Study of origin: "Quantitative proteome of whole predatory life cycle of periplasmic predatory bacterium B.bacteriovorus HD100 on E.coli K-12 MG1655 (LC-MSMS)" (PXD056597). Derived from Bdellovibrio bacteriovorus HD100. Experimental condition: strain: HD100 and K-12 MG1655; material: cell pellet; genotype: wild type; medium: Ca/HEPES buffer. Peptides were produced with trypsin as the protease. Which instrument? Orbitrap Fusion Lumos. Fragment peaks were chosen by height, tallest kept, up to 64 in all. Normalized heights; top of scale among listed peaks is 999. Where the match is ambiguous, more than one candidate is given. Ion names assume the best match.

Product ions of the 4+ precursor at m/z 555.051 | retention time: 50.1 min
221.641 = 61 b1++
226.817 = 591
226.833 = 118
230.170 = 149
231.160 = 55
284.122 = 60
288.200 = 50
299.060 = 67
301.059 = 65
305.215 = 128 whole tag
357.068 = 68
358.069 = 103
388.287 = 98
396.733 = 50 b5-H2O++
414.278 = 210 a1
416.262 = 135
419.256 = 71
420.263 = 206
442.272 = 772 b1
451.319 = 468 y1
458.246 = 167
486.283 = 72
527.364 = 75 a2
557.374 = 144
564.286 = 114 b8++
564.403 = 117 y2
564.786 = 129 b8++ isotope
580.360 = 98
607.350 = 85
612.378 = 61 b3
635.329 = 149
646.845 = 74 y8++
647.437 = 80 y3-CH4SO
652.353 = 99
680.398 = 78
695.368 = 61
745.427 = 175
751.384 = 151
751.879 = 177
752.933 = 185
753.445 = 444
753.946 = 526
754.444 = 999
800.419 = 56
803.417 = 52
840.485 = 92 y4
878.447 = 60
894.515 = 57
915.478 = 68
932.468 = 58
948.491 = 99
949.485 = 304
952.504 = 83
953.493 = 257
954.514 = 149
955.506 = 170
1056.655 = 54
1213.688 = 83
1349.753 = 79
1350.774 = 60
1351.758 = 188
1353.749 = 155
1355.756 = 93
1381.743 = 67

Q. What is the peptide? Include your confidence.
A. [+304.2071]-HIGPTDSDIHEM[+15.9949]LK[+304.2071]
Match confidence: confident

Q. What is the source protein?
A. Glycine dehydrogenase (decarboxylating) (gcvP, Q6MPZ6), residues 16 to 29.

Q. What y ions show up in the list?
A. y1, y2, y4 and y8.

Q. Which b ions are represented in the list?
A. b1, b3 and b8.